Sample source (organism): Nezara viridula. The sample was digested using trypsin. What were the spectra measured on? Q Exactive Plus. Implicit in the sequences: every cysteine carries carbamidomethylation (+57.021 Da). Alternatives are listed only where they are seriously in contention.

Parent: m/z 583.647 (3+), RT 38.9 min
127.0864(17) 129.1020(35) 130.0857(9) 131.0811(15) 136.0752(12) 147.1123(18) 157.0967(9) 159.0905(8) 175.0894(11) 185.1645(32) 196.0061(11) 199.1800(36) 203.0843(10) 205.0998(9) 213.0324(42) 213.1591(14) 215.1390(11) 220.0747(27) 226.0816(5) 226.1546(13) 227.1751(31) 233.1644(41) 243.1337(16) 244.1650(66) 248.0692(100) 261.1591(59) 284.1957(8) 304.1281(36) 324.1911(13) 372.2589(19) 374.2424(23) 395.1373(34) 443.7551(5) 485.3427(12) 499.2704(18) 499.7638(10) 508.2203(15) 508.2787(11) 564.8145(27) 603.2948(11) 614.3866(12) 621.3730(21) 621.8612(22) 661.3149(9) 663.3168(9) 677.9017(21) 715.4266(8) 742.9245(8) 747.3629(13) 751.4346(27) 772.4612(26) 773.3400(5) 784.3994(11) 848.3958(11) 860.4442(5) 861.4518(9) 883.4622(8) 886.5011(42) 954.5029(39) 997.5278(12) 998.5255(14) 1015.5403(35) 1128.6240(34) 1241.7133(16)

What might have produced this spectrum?
SCFLLLENGTELKPK
Posterior probability: 0.99

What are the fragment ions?
129.1020 [y1-H2O]; 130.0857 [y1-NH3]; 147.1123 [y1]; 199.1800 [int LL-CO]; 215.1390 [int LE-CO]; 220.0747 [a2]; 226.1546 [y2-H2O]; 227.1751 [int LL]; 233.1644 [int FL-CO]; 243.1337 [int LE]; 244.1650 [y2]; 248.0692 [b2]; 261.1591 [int FL]; 372.2589 [y3]; 374.2424 [int FLL]; 395.1373 [b3]; 443.7551 [y8²⁺]; 485.3427 [y4]; 499.2704 [y9-H2O²⁺]; 499.7638 [y9-NH3²⁺]; 508.2203 [b4]; 508.2787 [y9²⁺]; 564.8145 [y10²⁺]; 603.2948 [b5-H2O]; 614.3866 [y5]; 677.9017 [y12²⁺]; 715.4266 [y6]; 742.9245 [y13-NH3²⁺]; 751.4346 [y13²⁺]; 772.4612 [y7]; 886.5011 [y8]; 997.5278 [y9-H2O]; 998.5255 [y9-NH3]; 1015.5403 [y9]; 1128.6240 [y10]; 1241.7133 [y11]

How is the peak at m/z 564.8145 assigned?
The peak at m/z 564.8145 comes from y10²⁺, that is, the last 10 residues (LENGTELKPK), charge 2+.